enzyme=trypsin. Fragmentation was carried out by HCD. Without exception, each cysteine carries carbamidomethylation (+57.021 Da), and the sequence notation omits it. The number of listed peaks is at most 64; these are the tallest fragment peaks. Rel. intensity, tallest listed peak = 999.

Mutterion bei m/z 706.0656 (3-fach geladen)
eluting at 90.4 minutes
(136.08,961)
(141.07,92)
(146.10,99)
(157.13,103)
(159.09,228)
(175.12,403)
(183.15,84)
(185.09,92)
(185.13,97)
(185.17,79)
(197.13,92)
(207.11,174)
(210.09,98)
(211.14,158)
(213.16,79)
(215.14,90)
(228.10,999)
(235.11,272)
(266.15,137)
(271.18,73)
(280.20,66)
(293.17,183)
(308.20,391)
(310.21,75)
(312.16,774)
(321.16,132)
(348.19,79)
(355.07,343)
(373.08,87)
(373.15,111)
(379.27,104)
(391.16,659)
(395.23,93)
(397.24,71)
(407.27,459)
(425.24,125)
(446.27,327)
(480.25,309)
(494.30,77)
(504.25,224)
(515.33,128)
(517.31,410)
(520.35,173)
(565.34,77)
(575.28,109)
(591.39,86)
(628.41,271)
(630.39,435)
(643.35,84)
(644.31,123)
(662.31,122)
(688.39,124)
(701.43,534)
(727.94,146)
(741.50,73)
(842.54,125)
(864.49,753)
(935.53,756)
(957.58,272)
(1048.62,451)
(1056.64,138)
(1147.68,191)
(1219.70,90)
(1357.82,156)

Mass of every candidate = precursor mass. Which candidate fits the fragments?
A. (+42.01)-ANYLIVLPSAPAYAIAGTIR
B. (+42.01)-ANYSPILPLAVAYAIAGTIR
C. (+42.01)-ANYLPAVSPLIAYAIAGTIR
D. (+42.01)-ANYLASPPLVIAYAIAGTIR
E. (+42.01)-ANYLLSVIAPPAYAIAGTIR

The answer is D, (+42.01)-ANYLASPPLVIAYAIAGTIR.

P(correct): 99%
Labelled peaks:
- 175.12: y(1)
- 446.27: y(4)
- 517.31: y(5)
- 630.39: y(6)
- 701.43: y(7)
- 864.49: y(8)
- 935.53: y(9)
- 1048.62: y(10)
- 1147.68: y(11)
- 1357.82: y(13)
- 727.94: y(14)^2
- 228.10: b(2)
- 391.16: b(3)
- 504.25: b(4)
- 575.28: b(5)
- 662.31: b(6)
- 271.18: y(2)-NH3
- 565.34: y(11)-H2O^2
- 210.09: b(2)-H2O
- 373.15: b(3)-H2O
- 644.31: b(6)-H2O
- 157.13: int(LA-CO)
- 183.15: int(PL-CO)
- 185.09: int(SP)
- 185.13: int(LA)
- 185.17: int(LV-CO)
- 197.13: int(TI-H2O)
- 207.11: int(AY-CO)
- 211.14: int(PL)
- 213.16: int(LV)
- 215.14: int(TI)
- 235.11: int(AY)
- 308.20: int(PPL)
- 310.21: int(PLV)
- 348.19: int(YLA)
- 395.23: int(SPPL)
- 407.27: int(PPLV)
- 520.35: int(PPLVI)
- 591.39: int(PPLVIA)
- 136.08: imm Y